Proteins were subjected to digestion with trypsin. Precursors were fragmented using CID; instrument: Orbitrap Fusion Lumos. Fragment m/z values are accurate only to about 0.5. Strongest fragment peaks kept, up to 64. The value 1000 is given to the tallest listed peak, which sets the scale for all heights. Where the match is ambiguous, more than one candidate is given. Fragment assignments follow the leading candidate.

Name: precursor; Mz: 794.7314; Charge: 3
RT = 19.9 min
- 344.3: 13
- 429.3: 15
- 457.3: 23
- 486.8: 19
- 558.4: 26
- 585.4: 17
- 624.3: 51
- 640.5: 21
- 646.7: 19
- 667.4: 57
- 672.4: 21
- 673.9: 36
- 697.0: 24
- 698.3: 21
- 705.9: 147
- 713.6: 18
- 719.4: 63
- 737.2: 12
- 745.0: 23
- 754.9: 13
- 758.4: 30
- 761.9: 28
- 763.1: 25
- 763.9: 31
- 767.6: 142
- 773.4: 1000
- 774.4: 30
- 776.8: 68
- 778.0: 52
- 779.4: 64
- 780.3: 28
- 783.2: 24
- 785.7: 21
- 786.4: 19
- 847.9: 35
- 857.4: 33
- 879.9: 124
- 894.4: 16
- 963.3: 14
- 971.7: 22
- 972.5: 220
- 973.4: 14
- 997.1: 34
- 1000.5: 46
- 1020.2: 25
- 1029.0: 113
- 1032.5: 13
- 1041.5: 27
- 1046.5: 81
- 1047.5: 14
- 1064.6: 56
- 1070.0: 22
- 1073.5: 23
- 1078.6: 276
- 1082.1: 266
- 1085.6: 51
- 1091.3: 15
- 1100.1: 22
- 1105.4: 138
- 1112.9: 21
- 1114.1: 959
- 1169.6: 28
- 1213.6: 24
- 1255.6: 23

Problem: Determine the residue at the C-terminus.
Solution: That is histidine (H).

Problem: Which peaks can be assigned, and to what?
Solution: b2 = 457.3; b3 = 558.4; y6 = 624.3; b4 = 672.4; y12(2+) = 705.9; b11(2+) = 745.0; b6 = 857.4; b13(2+) = 879.9; b7 = 972.5; b7 M+1 = 973.4; b16(2+) = 1029.0; y9 = 1041.5; b17(2+) = 1078.6; b8 = 1085.6; b18-H2O(2+) = 1105.4; b18(2+) = 1114.1; y10 = 1169.6; b9 = 1213.6

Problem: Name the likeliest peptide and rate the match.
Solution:
#1 [TMT6plex]-NITNNADIQQM[Oxidation]NRPSNVAH (high, 99%)

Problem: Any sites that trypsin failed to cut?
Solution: Missed cleavages: none.